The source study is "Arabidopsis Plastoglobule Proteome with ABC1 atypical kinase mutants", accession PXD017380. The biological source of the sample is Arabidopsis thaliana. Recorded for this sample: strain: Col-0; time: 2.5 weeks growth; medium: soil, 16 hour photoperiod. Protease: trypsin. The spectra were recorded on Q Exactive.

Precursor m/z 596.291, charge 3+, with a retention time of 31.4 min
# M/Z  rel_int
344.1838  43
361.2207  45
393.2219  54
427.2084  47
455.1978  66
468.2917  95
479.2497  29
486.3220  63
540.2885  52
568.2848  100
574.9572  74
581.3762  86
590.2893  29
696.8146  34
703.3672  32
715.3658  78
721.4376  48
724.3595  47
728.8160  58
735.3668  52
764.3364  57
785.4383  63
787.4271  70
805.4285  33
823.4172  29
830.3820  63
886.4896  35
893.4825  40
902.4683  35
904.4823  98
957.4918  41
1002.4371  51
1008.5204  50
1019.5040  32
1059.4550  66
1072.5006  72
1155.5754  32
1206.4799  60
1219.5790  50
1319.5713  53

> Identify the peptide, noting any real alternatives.
GPYHLFDGDGM[+15.9949]LHAIK, confident

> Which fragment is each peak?
468.2917 y4+, 581.3762 y5+, 785.4383 y7+, 393.2219 y7++, 957.4918 y9+, 479.2497 y9++, 1072.5006 y10+, 1219.5790 y11+, 735.3668 y13++, 455.1978 b4+, 568.2848 b5+, 715.3658 b6+, 830.3820 b7+, 1002.4371 b9+, 1059.4550 b10+, 1206.4799 b11+, 1319.5713 b12+, 728.8160 b13++, 764.3364 b14++, 721.4376 y7-CH4SO+, 361.2207 y7-CH4SO++, 893.4825 y9-CH4SO+, 1155.5754 y11-CH4SO+, 703.3672 y13-CH4SO++, 427.2084 a4+, 540.2885 a5+, 574.9572 precursor-CH4SO+++, 590.2893 precursor-H2O+++

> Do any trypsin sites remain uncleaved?
Count: 0.